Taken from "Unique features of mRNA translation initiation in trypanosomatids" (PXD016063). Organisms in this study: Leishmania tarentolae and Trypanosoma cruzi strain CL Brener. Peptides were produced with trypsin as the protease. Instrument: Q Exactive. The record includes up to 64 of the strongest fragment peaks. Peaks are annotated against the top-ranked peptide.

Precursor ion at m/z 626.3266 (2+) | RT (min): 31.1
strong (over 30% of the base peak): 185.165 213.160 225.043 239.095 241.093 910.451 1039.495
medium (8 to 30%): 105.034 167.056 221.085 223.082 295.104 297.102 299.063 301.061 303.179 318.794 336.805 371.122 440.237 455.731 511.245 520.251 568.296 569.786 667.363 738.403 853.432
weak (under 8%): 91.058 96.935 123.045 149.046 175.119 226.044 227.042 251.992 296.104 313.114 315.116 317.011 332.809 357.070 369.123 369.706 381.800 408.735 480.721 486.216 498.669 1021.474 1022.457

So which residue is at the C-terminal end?
Arginine, i.e. R.

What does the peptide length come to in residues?
Residues: 11.

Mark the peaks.
y(1): 175.119
y(2): 303.179
y(3): 440.237
y(4): 568.296
y(5): 667.363
y(6): 738.403
y(6) 2+: 369.706
y(7): 853.432
y(8): 910.451
y(8) 2+: 455.731
y(9): 1039.495
y(9) 2+: 520.251
y(10) 2+: 569.786
b(2): 213.160
y(9)-H2O 2+: 511.245
a(2): 185.165

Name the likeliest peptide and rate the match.
LVEGDAVQHQR [0.99]

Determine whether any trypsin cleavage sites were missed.
Zero missed sites.